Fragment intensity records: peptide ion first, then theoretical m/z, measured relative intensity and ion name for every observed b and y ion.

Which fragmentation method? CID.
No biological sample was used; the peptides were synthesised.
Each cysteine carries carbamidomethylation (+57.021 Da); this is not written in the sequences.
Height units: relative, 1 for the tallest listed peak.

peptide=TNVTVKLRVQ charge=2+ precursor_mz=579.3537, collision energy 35
216.098/0.41 b2
246.145/0.02 y2
315.166/0.22 b3
322.192/0.03 b6²⁺
322.216/0.03 y5²⁺
371.750/0.10 y6²⁺
402.246/0.27 y3
416.214/0.16 b4
422.274/0.17 y7²⁺
456.785/0.39 b8²⁺
471.808/0.60 y8²⁺
506.319/0.49 b9²⁺
515.282/1.00 b5
515.330/1.00 y4
528.830/0.18 y9²⁺
643.377/0.81 b6
643.425/0.81 y5
742.493/0.47 y6
756.461/0.14 b7
843.541/0.89 y7
912.562/0.07 b8
942.609/0.17 y8
1011.631/0.15 b9

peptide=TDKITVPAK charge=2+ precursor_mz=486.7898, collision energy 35
147.113/0.04 y1
217.082/0.07 b2
218.150/0.05 y2
258.163/0.01 y5²⁺
280.158/0.01 b5²⁺
315.203/0.63 y3
345.177/0.16 b3
378.753/1.00 y7²⁺
414.271/0.16 y4
436.266/0.12 y8²⁺
458.261/0.39 b4
515.319/0.74 y5
559.309/0.08 b5
628.403/0.75 y6
658.377/0.32 b6
755.430/0.02 b7
756.498/0.17 y7
826.467/0.14 b8
871.525/0.01 y8

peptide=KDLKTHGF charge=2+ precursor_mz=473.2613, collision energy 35
166.086/0.05 y1
223.108/0.17 y2
231.111/0.01 y4²⁺
243.158/0.01 b4²⁺
244.129/0.14 b2
351.700/0.08 y6²⁺
357.213/0.09 b3
360.167/0.19 y3
362.211/0.27 b6²⁺
390.722/0.52 b7²⁺
409.214/0.21 y7²⁺
461.214/0.23 y4
485.308/0.14 b4
586.356/0.03 b5
589.309/0.17 y5
702.393/0.60 y6
723.415/0.21 b6
780.436/0.02 b7
817.420/1.00 y7

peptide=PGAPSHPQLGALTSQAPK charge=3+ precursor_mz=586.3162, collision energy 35
222.134/0.01 y4²⁺
226.119/0.21 b3
244.166/0.12 y2
274.135/0.02 b6²⁺
315.203/0.04 y3
316.174/0.01 y6²⁺
323.171/0.01 b4
372.716/0.06 y7²⁺
386.690/0.25 b8²⁺
408.235/0.01 y8²⁺
410.203/0.01 b5
443.233/0.20 b9²⁺
443.261/0.20 y4
471.743/0.09 b10²⁺
493.287/0.06 y10²⁺
507.262/0.14 b11²⁺
530.293/0.14 y5
547.262/0.62 b6
557.317/0.01 y11²⁺
563.804/0.11 b12²⁺
605.843/0.67 y12²⁺
614.328/0.05 b13²⁺
631.341/0.28 y6
644.315/0.01 b7
657.844/0.03 b14²⁺
674.373/0.06 y13²⁺
717.889/0.06 y14²⁺
721.873/0.07 b15²⁺
744.425/0.17 y7
757.392/0.12 b16²⁺
766.415/1.00 y15²⁺
772.374/0.04 b8
801.934/0.49 y16²⁺
805.918/0.02 b17²⁺
815.462/0.09 y8
830.444/0.72 y17²⁺
872.484/0.37 y9
885.458/0.02 b9
942.479/0.02 b10
985.568/0.27 y10
1013.516/0.05 b11
1113.626/0.01 y11
1126.600/0.02 b12
1210.679/0.10 y12
1227.648/0.01 b13
1314.680/0.01 b14
1347.738/0.01 y13
1434.770/0.01 y14
1442.739/0.01 b15